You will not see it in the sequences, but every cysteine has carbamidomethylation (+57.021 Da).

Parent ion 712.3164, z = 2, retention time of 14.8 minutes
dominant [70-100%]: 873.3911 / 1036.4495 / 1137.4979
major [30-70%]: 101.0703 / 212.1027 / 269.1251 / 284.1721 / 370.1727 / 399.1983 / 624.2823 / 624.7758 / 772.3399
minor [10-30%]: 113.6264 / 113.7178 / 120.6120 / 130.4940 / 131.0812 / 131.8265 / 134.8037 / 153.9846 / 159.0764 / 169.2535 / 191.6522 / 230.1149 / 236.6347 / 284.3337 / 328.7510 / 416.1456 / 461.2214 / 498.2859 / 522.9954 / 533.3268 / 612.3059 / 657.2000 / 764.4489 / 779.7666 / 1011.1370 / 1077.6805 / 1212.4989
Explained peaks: y2 = 284.17, y3 = 399.20, y5 = 612.31, y6 = 772.34, y7 = 873.39, y8 = 1036.45, y9 = 1137.50, b2 = 159.08, y10-H2O++ = 624.28, b3-H2O = 269.13, b4-H2O = 370.17, a2 = 131.08, internal TQ-H2O = 212.10, internal TQ = 230.11, imm. Q = 101.07
Ranking:
1. GTQTYTCNVN(deam)HK, probability 0.98
Mods: deamidation on N10
Elemental formula: C58H90N18O22S
Calculated mass: 1422.6198 Da
Mass error: -1.1 ppm
Intensity explained: 65%
Backbone bonds with an ion: 8 of 11
Protein match: Immunoglobulin heavy constant gamma 3 (IGHG3, P01860)
Residues: 77-88
Organism: Homo sapiens
Measured neutral mass: 1422.618 Da

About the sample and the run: The sample under study is from Homo sapiens. Peptide fragmentation: HCD.